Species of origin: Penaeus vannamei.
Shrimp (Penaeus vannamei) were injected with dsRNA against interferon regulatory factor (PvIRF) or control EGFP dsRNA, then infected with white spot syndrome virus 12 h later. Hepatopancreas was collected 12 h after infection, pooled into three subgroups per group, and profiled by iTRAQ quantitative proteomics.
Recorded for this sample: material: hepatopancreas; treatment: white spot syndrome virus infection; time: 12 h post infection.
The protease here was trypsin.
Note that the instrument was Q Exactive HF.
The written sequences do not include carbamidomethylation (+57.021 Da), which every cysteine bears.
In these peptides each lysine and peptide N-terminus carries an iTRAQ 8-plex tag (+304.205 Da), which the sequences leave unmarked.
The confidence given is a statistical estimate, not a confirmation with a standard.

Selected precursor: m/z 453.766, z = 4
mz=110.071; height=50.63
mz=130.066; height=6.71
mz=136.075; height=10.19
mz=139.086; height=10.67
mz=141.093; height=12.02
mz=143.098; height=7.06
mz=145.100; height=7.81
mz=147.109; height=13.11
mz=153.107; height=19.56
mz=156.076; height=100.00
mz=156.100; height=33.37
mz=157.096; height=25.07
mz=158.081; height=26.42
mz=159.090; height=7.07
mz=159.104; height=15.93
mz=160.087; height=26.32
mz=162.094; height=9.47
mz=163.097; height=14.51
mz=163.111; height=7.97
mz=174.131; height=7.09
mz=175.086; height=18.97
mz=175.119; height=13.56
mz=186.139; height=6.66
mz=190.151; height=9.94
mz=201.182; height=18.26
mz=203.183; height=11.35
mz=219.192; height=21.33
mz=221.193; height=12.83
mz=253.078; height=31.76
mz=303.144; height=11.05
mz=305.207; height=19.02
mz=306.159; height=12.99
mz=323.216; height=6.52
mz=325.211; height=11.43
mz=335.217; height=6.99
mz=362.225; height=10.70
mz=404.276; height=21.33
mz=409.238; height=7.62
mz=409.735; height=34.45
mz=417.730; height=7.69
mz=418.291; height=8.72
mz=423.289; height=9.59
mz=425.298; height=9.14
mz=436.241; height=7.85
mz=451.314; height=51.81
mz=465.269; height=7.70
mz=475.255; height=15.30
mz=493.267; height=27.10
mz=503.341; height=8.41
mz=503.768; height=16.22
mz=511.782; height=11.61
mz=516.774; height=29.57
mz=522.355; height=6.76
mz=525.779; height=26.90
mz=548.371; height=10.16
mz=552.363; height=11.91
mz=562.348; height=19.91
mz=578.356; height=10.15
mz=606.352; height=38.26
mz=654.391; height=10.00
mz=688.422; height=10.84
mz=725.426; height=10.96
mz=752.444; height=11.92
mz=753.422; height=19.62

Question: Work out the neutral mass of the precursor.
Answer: First m/z − 1.00728, then × 4: 1811.035 Da.

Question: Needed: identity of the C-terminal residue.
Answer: K (lysine).

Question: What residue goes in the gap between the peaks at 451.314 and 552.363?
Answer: Gap of 101.049 observed, consistent with residue mass 101.048 for threonine (T).

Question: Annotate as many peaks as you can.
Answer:
mz,ion
451.314,y1+
552.363,y2+
325.211,y3++
409.735,b4++
475.255,b5++
525.779,b6++
516.774,b6-H2O++

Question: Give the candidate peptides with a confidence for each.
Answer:
  RLEDMTLPTK, high

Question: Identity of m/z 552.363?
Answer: The signal at m/z 552.363 corresponds to y2+, namely the last 2 residues (TK), charge 1+.

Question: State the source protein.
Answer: Peptidase M28 domain-containing protein (C7M84_012066, A0A423SZU1), residues 273 to 282.

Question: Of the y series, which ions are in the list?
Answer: y1, y2 and y3.

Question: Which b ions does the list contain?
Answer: b4, b5 and b6.